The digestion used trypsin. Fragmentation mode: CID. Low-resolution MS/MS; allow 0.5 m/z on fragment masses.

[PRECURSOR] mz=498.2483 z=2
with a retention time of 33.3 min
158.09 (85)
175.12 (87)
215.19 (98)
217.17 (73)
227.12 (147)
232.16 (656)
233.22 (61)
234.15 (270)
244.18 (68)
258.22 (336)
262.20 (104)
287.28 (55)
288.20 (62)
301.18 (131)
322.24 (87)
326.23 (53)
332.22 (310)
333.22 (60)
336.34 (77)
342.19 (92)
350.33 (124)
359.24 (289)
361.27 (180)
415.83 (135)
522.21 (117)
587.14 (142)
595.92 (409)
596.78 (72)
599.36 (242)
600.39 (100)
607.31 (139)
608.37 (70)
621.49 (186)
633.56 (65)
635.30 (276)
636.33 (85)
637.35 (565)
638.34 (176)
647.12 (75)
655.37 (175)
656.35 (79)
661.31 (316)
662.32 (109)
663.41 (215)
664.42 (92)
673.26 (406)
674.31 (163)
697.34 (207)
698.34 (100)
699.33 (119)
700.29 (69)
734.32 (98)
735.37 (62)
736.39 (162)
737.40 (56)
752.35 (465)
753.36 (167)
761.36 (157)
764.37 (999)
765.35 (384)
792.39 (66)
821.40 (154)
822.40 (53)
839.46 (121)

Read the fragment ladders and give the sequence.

The precursor m/z of 498.2483 at charge 2+ translates to a neutral mass of 994.482 Da.

The y ladder begins at 19.018 (water plus a proton) and is read from the C-terminus:
y1 175.12: +156.10 = R
y2 232.16: +57.04 = G
y3 361.27: +129.11 = E
y5 637.35: +276.08 = a gap that may be E + F, or E + M(+15.99), or L/I + Y (this step gives no order)
y6 752.35: +115.00 = D
Mass difference, last y ion to MH+: 243.14 = a gap that may be D + K/Q, or E + N, or G + W, or R + S (this step gives no order)

b ladder as read from the N-terminus, with a proton (1.007) as the base:
b2 244.18: +243.17 = a gap that may be D + K/Q, or E + N, or G + W, or R + S (this step gives no order)
b3 359.24: +115.06 = D
b4 522.21: +162.97 = Y
b5 635.30: +113.09 = L/I
b6 764.37: +129.07 = E
b7 821.40: +57.03 = G
Last b ion to MH+ minus water: 156.08 = R

These singly charged ions give only part of the sequence: [243.17 Da]DYLEGR. Each L may be isoleucine.

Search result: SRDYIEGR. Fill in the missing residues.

The gap of 243.17 is SR, calculated 243.133.
The peptide's calculated mass is 994.483 Da.

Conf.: firm, 99%
Matched peaks: 158.09 y1-17, 175.12 y1, 227.12 b2-17, 232.16 y2, 244.18 b2, 342.19 b3-17, 359.24 b3, 361.27 y3, 522.21 b4, 607.31 a5, 635.30 b5, 636.33 b5 M+1, 637.35 y5, 638.34 y5 M+1, 734.32 y6-18, 736.39 a6, 752.35 y6, 753.36 y6 M+1, 764.37 b6, 765.35 b6 M+1, 821.40 b7, 822.40 b7 M+1